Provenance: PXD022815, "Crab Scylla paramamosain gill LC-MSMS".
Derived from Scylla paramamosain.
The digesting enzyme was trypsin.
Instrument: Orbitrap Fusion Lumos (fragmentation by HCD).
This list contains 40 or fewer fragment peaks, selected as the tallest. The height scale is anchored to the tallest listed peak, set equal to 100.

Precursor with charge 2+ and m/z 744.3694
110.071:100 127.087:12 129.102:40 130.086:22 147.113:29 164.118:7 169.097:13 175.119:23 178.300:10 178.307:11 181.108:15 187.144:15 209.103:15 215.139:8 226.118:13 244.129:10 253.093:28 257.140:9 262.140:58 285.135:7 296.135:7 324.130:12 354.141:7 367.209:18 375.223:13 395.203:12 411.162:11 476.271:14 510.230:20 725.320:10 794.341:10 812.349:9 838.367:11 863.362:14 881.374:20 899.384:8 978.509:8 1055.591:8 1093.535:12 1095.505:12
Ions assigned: 147.113: y1, 262.140: y2, 375.223: y3, 476.271: y4, 978.509: y9, 1093.535: y10, 395.203: b4, 510.230: b5, 725.320: b7, 812.349: b8, 899.384: b9, 129.102: y1-H2O, 130.086: y1-NH3, 244.129: y2-H2O, 169.097: b2-H2O, 794.341: b8-H2O, 881.374: b9-H2O, 1095.505: b11-H2O, 367.209: a4, 181.108: int. AH-CO, 187.144: int. LT-CO, 209.103: int. AH, 215.139: int. LT, 253.093: int. HD, 296.135: int. SAH, 324.130: int. AHD, 354.141: int. HDT, 411.162: int. SAHD, 110.071: imm(H)
Proposed sequence: VSAHDTNSSLTIDK
Estimated confidence: very high
Chemical formula: C61H102N18O25; Monoisotopic mass: 1486.7264 Da; Precursor error: -1.4 ppm; Bond coverage: 9 of 13; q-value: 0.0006; Protein's organism: Scylla paramamosain; Measured neutral mass: 1486.724 Da; Specificity: one end was not made by the enzyme; Residues whose order the peaks leave open: V1-H4, T6-N7